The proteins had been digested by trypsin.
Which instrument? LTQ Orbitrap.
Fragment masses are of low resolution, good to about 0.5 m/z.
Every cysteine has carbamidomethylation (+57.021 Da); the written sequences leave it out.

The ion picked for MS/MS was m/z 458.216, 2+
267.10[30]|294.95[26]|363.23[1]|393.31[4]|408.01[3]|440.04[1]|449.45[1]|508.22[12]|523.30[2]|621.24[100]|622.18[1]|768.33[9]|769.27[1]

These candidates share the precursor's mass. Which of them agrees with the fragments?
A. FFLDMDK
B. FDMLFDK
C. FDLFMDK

FFLDMDK, candidate A. For the b and y ions, the match counts are 7 for A, 2 for B and 4 for C.

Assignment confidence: 99%
Labelled peaks: 393.31: y3, 508.22: y4, 621.24: y5, 768.33: y6, 294.95: b2, 408.01: b3, 523.30: b4, 267.10: a2, 622.18: y5 iso1